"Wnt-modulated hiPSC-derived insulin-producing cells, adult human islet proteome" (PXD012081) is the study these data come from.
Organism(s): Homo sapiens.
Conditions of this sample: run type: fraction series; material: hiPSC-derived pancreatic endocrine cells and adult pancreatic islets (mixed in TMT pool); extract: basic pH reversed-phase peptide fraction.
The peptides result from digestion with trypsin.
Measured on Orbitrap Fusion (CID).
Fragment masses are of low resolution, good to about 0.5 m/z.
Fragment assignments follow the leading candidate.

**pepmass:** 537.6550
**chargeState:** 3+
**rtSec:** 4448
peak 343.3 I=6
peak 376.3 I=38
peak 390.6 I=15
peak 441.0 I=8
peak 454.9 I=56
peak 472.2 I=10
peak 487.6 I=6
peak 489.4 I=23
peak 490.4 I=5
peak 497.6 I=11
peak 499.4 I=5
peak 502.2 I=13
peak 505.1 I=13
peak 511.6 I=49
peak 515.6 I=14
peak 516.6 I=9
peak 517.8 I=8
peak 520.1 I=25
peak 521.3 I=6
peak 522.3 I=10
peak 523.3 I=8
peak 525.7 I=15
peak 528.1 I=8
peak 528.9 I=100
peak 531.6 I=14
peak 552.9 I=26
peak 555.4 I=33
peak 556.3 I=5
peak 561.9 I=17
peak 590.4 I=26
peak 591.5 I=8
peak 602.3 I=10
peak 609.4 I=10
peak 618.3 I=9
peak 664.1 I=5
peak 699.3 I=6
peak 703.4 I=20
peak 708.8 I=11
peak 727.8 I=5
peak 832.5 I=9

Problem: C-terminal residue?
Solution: Lysine, K.

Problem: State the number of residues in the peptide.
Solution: The peptide has 10 residues.

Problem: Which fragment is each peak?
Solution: 343.3 [b1], 376.3 [y1], 454.9 [b6 2+], 489.4 [y2], 490.4 [y2 M+1], 511.6 [b7 2+], 528.9 [y7 2+], 552.9 [b8-H2O 2+], 555.4 [b3], 556.3 [b3 M+1], 561.9 [b8 2+], 590.4 [y3], 591.5 [y3 M+1], 609.4 [b9-H2O 2+], 618.3 [b9 2+], 703.4 [y4], 832.5 [y5]

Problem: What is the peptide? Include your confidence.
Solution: {"[TMT6plex]-IPDSHEITLK[TMT6plex]": "high, 99%"}

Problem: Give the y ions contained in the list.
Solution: y1, y2, y3, y4, y5 and y7.

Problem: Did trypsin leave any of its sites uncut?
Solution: There are none.